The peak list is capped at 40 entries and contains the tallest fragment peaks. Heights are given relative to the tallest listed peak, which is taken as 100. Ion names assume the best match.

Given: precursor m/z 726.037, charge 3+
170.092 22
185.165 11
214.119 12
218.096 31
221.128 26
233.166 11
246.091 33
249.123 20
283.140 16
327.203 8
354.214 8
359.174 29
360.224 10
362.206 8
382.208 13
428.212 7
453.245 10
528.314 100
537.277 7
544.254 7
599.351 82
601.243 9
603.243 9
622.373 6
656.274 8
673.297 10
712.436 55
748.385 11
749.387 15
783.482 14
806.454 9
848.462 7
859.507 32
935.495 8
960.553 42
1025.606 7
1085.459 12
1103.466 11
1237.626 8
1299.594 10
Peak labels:
360.224 y3 +NVK
528.314 y5 +PA
599.351 y6 +A
712.436 y7 +I
859.507 y8 +F
960.553 y9 +T
246.091 b2 +NM
359.174 b3 +L
544.254 b6 +GGA
673.297 b7 +E
1103.466 b11
656.274 b7-NH3
1085.459 b11-H2O
1299.594 b13-H2O
218.096 a2
214.119 int(NV)
221.128 int(TF-CO)
249.123 int(TF)
283.140 int(PAN)
362.206 int(ITF)
382.208 int(PANV)
Proposed peptides:
1) NMLGGAELDDSITFIAPANVK - 0.99
PTMs: none | Molecular formula: C95H154N24O32S | Calculated mass: 2175.0882 Da | Bond coverage: 11 of 20 | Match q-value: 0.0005 | Protein match: Cathepsin L (PSYICH_LOCUS10168, A0A9P0D0D5) | Protein positions: 99-119 | Organism: Psylliodes chrysocephalus | Residues whose order the peaks leave open: N1-M2, G4-A6, L8-S11, P17-A18, N19-K21

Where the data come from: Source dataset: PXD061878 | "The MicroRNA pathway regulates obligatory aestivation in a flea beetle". Biological source: Psylliodes chrysocephalus. Conditions of this sample: material: whole body, adult females (pool of 4). Digestion was done with trypsin. Instrument: Q Exactive; fragmentation: HCD.